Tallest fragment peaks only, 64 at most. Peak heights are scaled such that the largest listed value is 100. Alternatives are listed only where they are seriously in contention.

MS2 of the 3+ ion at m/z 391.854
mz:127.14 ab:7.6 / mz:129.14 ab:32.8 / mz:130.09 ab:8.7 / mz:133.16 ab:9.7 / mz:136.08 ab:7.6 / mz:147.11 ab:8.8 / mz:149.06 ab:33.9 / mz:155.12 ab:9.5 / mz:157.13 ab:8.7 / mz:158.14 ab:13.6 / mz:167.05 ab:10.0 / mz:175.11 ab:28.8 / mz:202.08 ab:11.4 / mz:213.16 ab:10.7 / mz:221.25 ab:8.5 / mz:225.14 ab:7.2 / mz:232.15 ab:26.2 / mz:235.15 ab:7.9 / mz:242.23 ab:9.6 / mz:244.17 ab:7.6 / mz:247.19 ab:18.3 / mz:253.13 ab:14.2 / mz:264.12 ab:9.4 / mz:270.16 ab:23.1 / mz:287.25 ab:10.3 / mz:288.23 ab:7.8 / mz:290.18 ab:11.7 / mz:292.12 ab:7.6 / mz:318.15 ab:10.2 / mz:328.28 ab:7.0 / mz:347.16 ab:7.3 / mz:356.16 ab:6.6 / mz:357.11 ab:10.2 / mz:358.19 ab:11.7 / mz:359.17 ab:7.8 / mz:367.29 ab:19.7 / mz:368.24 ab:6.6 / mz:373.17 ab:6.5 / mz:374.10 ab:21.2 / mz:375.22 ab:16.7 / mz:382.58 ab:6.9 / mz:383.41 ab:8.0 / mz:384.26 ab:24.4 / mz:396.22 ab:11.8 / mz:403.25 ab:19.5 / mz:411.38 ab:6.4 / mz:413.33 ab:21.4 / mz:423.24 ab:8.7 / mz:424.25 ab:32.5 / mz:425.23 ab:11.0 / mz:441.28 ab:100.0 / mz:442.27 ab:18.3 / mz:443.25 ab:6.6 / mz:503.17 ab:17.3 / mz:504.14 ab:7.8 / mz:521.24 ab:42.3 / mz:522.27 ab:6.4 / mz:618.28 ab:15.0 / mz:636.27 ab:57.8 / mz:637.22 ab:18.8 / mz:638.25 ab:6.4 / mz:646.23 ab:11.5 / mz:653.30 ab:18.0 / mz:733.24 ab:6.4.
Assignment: RINGPDEC[Carbamidomethyl]GR (0.99)
Modified residues: carbamidomethylation on C8
Calculated mass: 1172.5357 Da
Matched intensity: 57%
Neutral mass: 1172.540 Da
Cleavage: one end was not made by the enzyme
Order not fixed by the main ion series: R1-I2, E7-C8
Peak labels:
* 441.28 = b4
* 636.27 = y5
* 521.24 = y4
* 129.14 = a1
* 424.25 = b4-NH3
* 175.11 = y1
* 232.15 = y2
* 384.26 = b3
* 270.16 = b2
* 367.29 = y6++ or b3-NH3
* 637.22 = y5 isotope
* 442.27 = b4 isotope
* 653.30 = b6
* 503.17 = y4-H2O
* 253.13 = b2-NH3
* 158.14 = y1-NH3
* 425.23 = b4-NH3 isotope
* 242.23 = a2
* 157.13 = y1-H2O
* 423.24 = b4-H2O
* 221.25 = b4++
* 504.14 = y4-H2O isotope
* 356.16 = a3
* 733.24 = y6
* 522.27 = y4 isotope

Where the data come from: The biological source of the sample is Sus scrofa domesticus. Extracellular vesicles isolated by differential ultracentrifugation and 0.22 µm filtration; lysed in 8 M urea, trypsin digested; nano-LC C18 75 min gradient on UltiMate 3000 coupled to Orbitrap Fusion Lumos, positive mode, data-dependent acquisition. Recorded for this sample: strain: Duroc; material: seminal plasma extracellular vesicles; method: nano-LC C18, Orbitrap Fusion Lumos, positive mode, data-dependent acquisition. The peptides come from proteins digested with trypsin. Fragmentation | HCD. The fragment scans are low resolution (about ±0.5 m/z).